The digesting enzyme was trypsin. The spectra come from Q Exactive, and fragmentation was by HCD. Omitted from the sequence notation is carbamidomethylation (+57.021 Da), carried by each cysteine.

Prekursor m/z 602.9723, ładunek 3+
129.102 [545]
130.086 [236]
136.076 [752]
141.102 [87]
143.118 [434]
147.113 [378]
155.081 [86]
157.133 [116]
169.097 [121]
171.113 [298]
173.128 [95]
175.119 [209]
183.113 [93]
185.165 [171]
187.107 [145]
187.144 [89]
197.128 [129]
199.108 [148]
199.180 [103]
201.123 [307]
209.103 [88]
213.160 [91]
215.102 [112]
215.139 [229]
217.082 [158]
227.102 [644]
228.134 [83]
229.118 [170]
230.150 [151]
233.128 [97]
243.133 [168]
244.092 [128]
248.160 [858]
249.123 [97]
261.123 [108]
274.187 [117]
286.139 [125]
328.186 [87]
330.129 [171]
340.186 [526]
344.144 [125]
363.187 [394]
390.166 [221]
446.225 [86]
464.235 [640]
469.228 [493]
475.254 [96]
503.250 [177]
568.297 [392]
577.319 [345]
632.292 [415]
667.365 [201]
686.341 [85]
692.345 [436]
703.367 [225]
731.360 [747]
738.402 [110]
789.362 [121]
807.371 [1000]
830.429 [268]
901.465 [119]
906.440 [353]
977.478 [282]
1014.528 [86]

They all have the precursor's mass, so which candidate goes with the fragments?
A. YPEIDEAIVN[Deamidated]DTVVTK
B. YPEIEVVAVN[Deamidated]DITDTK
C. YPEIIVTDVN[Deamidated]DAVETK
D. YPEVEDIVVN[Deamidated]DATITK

Answer: B
Looking at matched b and y ions, we get 5 for A, 16 for B, 5 for C and 4 for D.

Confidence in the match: secure, 99%
Fragment assignments:
129.102 → y(1)-H2O
130.086 → y(1)-NH3
136.076 → Y immonium
143.118 → internal VA-CO
147.113 → y(1)
171.113 → internal VA
187.107 → internal VN[Deamidated]-CO
187.144 → internal IT-CO
197.128 → internal IT-H2O
199.108 → internal PE-CO
201.123 → internal EV-CO
215.102 → internal VN[Deamidated]
215.139 → internal IT
217.082 → internal TD
227.102 → internal PE
229.118 → internal EV
230.150 → y(2)-H2O
233.128 → a(2)
243.133 → internal EI
248.160 → y(2)
261.123 → b(2)
286.139 → internal AVN[Deamidated]
328.186 → internal EVV
330.129 → internal VN[Deamidated]D
340.186 → internal PEI
344.144 → internal N[Deamidated]DI
363.187 → y(3)
390.166 → b(3)
446.225 → y(4)-H2O
464.235 → y(4)
469.228 → internal PEIE
475.254 → a(4)
503.250 → b(4)
568.297 → internal PEIEV
577.319 → y(5)
632.292 → b(5)
667.365 → internal PEIEVV
692.345 → y(6)
703.367 → a(6)
731.360 → b(6)
789.362 → y(7)-H2O
807.371 → y(7)
830.429 → b(7)
901.465 → b(8)
906.440 → y(8)
977.478 → y(9)